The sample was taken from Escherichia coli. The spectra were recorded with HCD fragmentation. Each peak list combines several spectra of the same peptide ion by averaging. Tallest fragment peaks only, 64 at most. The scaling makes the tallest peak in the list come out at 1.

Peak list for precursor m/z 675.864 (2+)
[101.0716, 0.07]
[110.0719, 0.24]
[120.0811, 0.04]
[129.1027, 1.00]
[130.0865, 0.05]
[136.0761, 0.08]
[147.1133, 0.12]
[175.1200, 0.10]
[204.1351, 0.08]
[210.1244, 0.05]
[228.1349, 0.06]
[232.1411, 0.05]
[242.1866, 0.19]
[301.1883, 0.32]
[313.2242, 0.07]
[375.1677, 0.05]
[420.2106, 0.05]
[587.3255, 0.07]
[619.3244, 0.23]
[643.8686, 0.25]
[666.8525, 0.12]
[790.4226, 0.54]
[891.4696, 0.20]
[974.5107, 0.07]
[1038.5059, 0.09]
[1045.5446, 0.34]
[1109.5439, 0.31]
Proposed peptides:
1. LKAM[Oxidation]TPANYIGR [99%]
Elemental formula: C59H99N17O17S
Monoisotopic mass: 1349.7126 Da
Cleavages seen: 7 of 11
Source protein: Adenylosuccinate lyase (purB, P0AB89)
Protein positions: 436-447
Organism: Escherichia coli
Order taken from the database: P6-I10
Fragment annotation:
[101.0716, 0.07] n/a
[110.0719, 0.24] n/a
[120.0811, 0.04] n/a
[129.1027, 1.00] n/a
[130.0865, 0.05] n/a
[136.0761, 0.08] Y immonium
[147.1133, 0.12] n/a
[175.1200, 0.10] y1
[204.1351, 0.08] n/a
[210.1244, 0.05] n/a
[228.1349, 0.06] n/a
[232.1411, 0.05] y2
[242.1866, 0.19] b2
[301.1883, 0.32] n/a
[313.2242, 0.07] b3
[375.1677, 0.05] n/a
[420.2106, 0.05] n/a
[587.3255, 0.07] y11-CH4SO++
[619.3244, 0.23] y11++
[643.8686, 0.25] p-CH4SO++
[666.8525, 0.12] n/a
[790.4226, 0.54] y7
[891.4696, 0.20] y8
[974.5107, 0.07] y9-CH4SO
[1038.5059, 0.09] y9
[1045.5446, 0.34] y10-CH4SO
[1109.5439, 0.31] y10